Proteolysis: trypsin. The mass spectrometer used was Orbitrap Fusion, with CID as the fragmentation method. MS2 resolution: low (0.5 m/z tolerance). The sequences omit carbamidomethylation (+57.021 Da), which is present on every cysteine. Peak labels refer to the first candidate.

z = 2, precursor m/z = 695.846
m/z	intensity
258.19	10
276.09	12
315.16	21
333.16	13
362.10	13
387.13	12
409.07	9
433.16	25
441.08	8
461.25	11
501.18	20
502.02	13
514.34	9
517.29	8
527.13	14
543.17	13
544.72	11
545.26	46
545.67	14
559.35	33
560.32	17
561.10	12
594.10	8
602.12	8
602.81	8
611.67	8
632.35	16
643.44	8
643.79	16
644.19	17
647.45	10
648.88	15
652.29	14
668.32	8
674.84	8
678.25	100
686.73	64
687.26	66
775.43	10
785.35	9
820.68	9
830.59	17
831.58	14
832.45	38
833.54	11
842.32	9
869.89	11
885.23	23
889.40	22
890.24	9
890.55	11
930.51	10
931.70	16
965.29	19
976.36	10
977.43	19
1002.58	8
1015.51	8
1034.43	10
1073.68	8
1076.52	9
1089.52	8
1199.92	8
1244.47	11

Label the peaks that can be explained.
687.26  p-H2O++
832.45  y8
559.35  b6
931.70  y9
333.16  y3
276.09  y2
833.54  y8 isotope
461.25  y4
258.19  y2-H2O
775.43  y7
647.45  y6
930.51  b10
602.12  y12++
1002.58  y10
1073.68  y11

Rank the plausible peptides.
STEAAVGQSVQGTR (confidence 99%)

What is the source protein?
PhoH-like protein (AB1Y20_015574, A0AB34K172), residues 61 to 74.